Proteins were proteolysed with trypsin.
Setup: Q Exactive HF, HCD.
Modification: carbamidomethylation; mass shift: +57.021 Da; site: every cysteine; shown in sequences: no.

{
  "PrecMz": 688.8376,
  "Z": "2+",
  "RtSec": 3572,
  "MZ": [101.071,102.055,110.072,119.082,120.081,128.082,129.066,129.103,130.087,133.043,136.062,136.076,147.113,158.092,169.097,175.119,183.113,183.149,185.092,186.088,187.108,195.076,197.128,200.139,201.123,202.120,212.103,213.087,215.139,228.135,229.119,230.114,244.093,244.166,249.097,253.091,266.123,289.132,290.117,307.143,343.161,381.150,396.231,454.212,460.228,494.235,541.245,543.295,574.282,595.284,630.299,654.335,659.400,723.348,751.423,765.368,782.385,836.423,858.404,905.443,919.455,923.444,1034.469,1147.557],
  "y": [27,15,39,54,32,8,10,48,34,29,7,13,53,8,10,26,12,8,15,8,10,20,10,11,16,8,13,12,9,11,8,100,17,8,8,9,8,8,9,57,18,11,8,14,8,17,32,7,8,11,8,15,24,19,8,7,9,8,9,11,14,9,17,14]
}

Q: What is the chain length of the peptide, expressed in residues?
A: The peptide has 11 residues.

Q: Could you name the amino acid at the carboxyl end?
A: K = lysine.

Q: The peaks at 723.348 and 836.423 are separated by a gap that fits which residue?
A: A gap of 113.075 fits leucine or isoleucine (L/I), residue mass 113.084.

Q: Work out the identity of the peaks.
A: [(147.113, "y1 +K"), (307.143, "y2 +C"), (454.212, "y3 +F"), (541.245, "y4 +S"), (654.335, "y5 +I"), (782.385, "y6 +Q"), (919.455, "y7 +H"), (460.228, "y7++"), (1034.469, "y8 +D"), (1147.557, "y9 +I"), (574.282, "y9++"), (230.114, "b2 +TQ"), (595.284, "b5 +IDH"), (723.348, "b6 +Q"), (836.423, "b7 +I"), (129.103, "y1-H2O"), (130.087, "y1-NH3"), (289.132, "y2-H2O"), (290.117, "y2-NH3"), (765.368, "y6-NH3"), (212.103, "b2-H2O"), (213.087, "b2-NH3"), (905.443, "b8-H2O"), (202.120, "a2"), (183.113, "int IS-H2O"), (201.123, "int IS"), (229.119, "int ID"), (253.091, "int DH"), (266.123, "int HQ"), (381.150, "int DHQ"), (494.235, "int QIDH"), (101.071, "immonium Q"), (110.072, "immonium H"), (120.081, "immonium F"), (133.043, "immonium C(cam)")]

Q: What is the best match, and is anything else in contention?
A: TQIDHQISFCK (99%)